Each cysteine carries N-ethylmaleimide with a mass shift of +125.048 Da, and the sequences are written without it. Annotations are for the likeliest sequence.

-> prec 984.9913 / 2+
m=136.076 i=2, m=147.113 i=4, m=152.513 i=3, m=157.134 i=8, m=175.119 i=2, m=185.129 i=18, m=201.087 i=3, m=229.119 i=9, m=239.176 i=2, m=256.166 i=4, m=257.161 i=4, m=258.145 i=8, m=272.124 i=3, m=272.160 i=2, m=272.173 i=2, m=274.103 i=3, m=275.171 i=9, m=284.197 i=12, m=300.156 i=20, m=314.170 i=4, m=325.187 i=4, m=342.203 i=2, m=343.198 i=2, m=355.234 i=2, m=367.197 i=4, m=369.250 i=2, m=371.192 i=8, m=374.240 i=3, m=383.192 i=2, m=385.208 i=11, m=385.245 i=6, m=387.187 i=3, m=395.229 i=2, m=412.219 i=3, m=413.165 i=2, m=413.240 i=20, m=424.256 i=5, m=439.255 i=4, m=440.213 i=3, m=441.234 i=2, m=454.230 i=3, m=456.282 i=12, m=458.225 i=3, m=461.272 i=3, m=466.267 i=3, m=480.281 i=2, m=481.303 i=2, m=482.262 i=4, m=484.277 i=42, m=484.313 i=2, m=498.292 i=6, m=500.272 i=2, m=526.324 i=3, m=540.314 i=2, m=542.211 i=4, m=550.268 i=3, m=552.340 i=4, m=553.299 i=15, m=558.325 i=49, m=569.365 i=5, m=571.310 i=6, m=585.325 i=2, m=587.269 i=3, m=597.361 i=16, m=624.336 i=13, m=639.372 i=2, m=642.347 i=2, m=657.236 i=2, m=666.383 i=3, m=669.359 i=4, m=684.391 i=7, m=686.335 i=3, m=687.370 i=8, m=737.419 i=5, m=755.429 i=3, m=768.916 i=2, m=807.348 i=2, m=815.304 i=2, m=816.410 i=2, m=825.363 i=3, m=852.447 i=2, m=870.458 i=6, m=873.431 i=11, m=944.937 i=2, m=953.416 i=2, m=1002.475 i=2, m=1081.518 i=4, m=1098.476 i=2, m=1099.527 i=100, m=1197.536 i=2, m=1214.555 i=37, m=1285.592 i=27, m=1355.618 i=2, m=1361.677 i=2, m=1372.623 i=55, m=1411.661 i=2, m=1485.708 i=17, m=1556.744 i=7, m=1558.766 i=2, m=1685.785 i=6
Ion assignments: 1099.527: y10, 1372.623: y13, 558.325: y5, 484.277: b5, 1214.555: y11, 1285.592: y12, 300.156: internal VEA, 413.240: b4, 185.129: b2, 1485.708: y14, 597.361: b6, 456.282: a5, 284.197: b3, 873.431: y8, 275.171: y2, 229.119: internal VE, 687.370: y6, 258.145: y2-NH3, 157.134: a2, 1556.744: y15, 684.391: b7, 870.458: b9, 1685.785: y16, 385.245: a4, 569.365: a6, 737.419: b8-H2O, 669.359: y6-H2O, 1081.518: y10-H2O, 257.161: y2-H2O, 542.211: internal PEGEE, 314.170: internal EAL, 147.113: y1, 666.383: b7-H2O, 550.268: y10^2, 755.429: b8, 466.267: b5-H2O, 387.187: internal LSAD, 201.087: internal EA, 412.219: internal PSVQ, 374.240: y3, 461.272: y4, 274.103: internal SAD, 1197.536: y11-NH3, 540.314: y5-H2O, 852.447: b9-H2O, 343.198: internal ALSA, 342.203: internal IVE, 1002.475: y9, 816.410: y7, 395.229: b4-H2O, 272.160: internal ALS, 1411.661: b14, 413.165: internal ADPE
Matches:
  AIVEALSADPEGEEPSVQK (confident)
Mods: none
Backbone bonds with an ion: 17 of 18
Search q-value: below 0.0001
Source protein: LD43724p (Mink, Q9VC08)
Position in protein: 107-125
Taxon: Drosophila melanogaster
Order taken from the database: A1-I2

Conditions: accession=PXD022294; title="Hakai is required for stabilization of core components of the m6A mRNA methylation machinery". The sample was obtained from Drosophila melanogaster. Digestion: trypsin. Spectra were recorded on Q Exactive Plus using HCD fragmentation.